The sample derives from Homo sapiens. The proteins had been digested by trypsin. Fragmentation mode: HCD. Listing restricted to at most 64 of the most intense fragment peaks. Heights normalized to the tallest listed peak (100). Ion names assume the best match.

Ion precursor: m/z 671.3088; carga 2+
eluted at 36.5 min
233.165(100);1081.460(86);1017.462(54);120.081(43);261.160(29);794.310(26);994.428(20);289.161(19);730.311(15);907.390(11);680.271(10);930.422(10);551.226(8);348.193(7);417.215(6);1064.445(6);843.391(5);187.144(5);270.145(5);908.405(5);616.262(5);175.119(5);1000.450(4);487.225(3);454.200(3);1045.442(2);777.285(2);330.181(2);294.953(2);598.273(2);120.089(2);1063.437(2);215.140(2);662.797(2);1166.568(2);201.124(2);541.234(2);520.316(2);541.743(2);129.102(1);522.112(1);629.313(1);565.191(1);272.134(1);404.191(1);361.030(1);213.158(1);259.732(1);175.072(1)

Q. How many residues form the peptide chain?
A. Number of residues: 11.

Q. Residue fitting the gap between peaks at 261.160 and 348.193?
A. The observed gap, 87.033, agrees with the residue mass of serine (S), 87.032.

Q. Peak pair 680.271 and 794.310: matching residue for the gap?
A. The separation is 114.039, consistent with asparagine (N) at residue mass 114.043.

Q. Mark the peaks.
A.
175.119  y1 +R
289.161  y2 +N
404.191  y3 +D
551.226  y4 +M[+15.9949]
680.271  y5 +E
794.310  y6 +N
907.390  y7 +L
454.200  y7^2+
994.428  y8 +S
1081.460  y9 +S
541.234  y9^2+
261.160  b2 +FI
348.193  b3 +S
272.134  y2-NH3
487.225  y4-CH4SO
730.311  y6-CH4SO
777.285  y6-NH3
1017.462  y9-CH4SO
1064.445  y9-NH3
330.181  b3-H2O
417.215  b4-H2O
233.165  a2
662.797  parent-NH3^2+
175.072  int. SS
201.124  int. IS
120.081  imm(F)

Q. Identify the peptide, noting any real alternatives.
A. FISSLNEM[+15.9949]DNR
P(correct): 99%
Alternatives: none found

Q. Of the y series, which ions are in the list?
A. y1, y2, y3, y4, y5, y6, y7, y8 and y9.

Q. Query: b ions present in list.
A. b2 and b3.